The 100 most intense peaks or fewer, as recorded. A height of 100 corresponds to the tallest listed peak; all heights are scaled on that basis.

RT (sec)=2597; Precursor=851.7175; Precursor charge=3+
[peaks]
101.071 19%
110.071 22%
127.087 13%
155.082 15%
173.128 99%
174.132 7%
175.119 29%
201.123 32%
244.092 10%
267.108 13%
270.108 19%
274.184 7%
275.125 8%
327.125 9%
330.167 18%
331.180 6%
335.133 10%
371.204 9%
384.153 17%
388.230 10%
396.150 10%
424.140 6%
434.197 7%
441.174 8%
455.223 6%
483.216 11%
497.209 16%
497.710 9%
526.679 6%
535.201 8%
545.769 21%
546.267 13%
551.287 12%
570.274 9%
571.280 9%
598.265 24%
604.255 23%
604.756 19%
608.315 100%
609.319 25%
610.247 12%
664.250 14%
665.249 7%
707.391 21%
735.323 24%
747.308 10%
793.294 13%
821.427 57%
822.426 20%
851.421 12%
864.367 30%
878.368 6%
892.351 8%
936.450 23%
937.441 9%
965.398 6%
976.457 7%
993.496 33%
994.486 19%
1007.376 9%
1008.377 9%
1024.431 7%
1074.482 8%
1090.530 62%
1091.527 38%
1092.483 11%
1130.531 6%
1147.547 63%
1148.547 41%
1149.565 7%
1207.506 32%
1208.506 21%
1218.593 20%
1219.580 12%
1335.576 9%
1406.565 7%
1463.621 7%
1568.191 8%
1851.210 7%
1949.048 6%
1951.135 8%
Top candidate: unidentified
Measured neutral mass: 2552.131 Da

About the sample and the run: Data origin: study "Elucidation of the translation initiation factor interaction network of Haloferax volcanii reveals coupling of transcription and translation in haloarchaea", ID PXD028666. The sample is from Haloferax volcanii. Conditions of this sample: material: cytoplasmic extract, nickel affinity eluate; extract: His6-tag co-affinity isolation, tryptic digest. The peptides come from proteins digested with trypsin. The instrument in this experiment was LTQ Orbitrap Velos; ions were fragmented by HCD.